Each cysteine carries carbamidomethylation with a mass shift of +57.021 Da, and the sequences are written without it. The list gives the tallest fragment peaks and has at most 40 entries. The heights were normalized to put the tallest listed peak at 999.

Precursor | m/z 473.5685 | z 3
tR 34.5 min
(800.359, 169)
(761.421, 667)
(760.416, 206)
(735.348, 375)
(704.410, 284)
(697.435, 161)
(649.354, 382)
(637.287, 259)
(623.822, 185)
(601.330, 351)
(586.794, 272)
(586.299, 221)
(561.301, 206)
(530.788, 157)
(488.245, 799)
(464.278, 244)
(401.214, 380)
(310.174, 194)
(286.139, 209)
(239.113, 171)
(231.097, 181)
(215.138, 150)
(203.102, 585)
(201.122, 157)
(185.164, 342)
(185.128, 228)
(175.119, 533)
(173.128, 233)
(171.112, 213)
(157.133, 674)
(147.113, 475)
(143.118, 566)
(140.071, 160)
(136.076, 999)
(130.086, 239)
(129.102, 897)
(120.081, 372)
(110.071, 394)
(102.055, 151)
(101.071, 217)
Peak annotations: 175.119 [y1 +R], 401.214 [y3 +PE], 488.245 [y4 +S], 601.330 [y5 +I], 239.113 [b2 +TH], 637.287 [b6-H2O], 800.359 [b7-H2O], 102.055 [imm E], 110.071 [imm H], 136.076 [imm Y]
Best hit: THDTISYISPER
Reliability: good, 90%
Error: -0.1 ppm
Matched intensity: 31%
Bonds covered: 5 of 11
Protein match: DNA helicase (A0A7M7GE33)
Position in protein: 961-972
Protein's organism: Nasonia vitripennis
Precursor neutral mass: 1417.684 Da
Stretches of unproven order: T1-H2, D3-Y7, P10-E11

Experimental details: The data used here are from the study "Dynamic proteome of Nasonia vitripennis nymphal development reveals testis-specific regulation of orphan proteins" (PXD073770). organism=Nasonia vitripennis. Protease for the digest: trypsin. Which instrument? Q Exactive HF.